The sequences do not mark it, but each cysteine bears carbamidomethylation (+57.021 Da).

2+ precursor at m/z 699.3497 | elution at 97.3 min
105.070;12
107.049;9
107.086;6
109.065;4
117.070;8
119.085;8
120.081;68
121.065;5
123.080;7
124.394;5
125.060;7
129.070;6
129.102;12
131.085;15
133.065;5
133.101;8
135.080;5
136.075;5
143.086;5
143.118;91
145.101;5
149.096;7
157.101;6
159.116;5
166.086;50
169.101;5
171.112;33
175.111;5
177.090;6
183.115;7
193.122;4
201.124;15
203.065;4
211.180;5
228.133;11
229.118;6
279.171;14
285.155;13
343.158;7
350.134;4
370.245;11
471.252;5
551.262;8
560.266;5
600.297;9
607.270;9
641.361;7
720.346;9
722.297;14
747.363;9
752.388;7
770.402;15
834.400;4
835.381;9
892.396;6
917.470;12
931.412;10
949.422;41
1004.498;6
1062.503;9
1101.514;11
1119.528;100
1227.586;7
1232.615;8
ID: GIGGLDKEFSDIF
Conf.: almost certain, 99%
Elemental formula: C64H96N14O21 | Theoretical neutral mass: 1396.6874 Da | Precursor mass error: -1.9 ppm | Share of listed intensity explained: 60% | Protein: Vesicle-fusing ATPase (NSF, P46459) | Organism: Homo sapiens | Order not shown by the fragments: G1-I2, L5-K7
Annotation: 120.081 [Imm-F] | 143.118 [a2] | 166.086 [y1] | 171.112 [b2] | 201.124 [internal LD-28] | 203.065 [internal SD] | 228.133 [b3] | 229.118 [internal LD] | 279.171 [y2] | 285.155 [b4] | 343.158 [internal GGLD] | 350.134 [internal FSD] | 551.262 [b11-18^2+] | 560.266 [b11^2+] | 641.361 [b7] | 752.388 [b8-18] | 770.402 [b8] | 917.470 [b9] | 1004.498 [b10] | 1101.514 [b11-18] | 1119.528 [b11] | 1227.586 [y11] | 1232.615 [b12]

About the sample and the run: Sampled organism(s): Homo sapiens. Sample details: material: prefrontal cortex, sarkosyl-insoluble filament extract; clinical group: FTLD-TDP type C; extract: sarkosyl-insoluble, chymotrypsin digest; fraction: 5. The protein sample was treated with chymotrypsin for digestion. The instrument was Q Exactive Plus, and the fragmentation method was HCD.